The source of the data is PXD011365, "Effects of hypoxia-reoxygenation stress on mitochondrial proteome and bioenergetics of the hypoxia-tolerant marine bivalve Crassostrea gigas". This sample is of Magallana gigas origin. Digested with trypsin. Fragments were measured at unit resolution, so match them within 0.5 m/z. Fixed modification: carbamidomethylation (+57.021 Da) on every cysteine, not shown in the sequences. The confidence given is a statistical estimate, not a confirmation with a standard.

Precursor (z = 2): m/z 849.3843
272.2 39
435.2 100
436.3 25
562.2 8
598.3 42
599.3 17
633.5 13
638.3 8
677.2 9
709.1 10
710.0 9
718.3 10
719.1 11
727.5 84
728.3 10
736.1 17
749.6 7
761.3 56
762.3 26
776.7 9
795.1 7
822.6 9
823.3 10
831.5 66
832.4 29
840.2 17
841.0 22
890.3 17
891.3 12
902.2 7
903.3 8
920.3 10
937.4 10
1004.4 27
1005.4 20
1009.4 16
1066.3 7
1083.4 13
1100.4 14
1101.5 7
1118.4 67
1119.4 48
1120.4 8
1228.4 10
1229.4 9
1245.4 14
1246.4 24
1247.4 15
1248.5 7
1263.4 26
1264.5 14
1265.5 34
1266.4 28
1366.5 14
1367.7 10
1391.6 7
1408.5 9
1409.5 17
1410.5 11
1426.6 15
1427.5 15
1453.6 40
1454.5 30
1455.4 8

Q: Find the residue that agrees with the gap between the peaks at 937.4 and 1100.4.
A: With a residue mass of 163.1, tyrosine (Y) matches the gap of 163.0.

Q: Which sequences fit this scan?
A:
1) MISTFNNEYYYPR: 0.99

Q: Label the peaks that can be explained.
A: 272.2 [y(2)], 435.2 [y(3)], 436.3 [y(3) isotope], 562.2 [b(5)-18], 598.3 [y(4)], 599.3 [y(4) isotope], 633.5 [y(9)^2], 677.2 [b(6)-17], 727.5 [y(11)^2], 761.3 [y(5)], 762.3 [y(5) isotope], 890.3 [y(6)], 891.3 [y(6) isotope], 920.3 [b(8)-17], 937.4 [b(8)], 1004.4 [y(7)], 1005.4 [y(7) isotope], 1083.4 [b(9)-17], 1100.4 [b(9)], 1118.4 [y(8)], 1119.4 [y(8) isotope], 1245.4 [b(10)-18], 1246.4 [b(10)-17], 1247.4 [b(10)-17 isotope], 1263.4 [b(10)], 1264.5 [b(10) isotope], 1265.5 [y(9)], 1266.4 [y(9) isotope], 1366.5 [y(10)], 1367.7 [y(10) isotope], 1408.5 [b(11)-18], 1409.5 [b(11)-17], 1410.5 [b(11)-17 isotope], 1426.6 [b(11)], 1427.5 [b(11) isotope], 1453.6 [y(11)], 1454.5 [y(11) isotope]

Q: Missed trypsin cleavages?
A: Zero missed sites.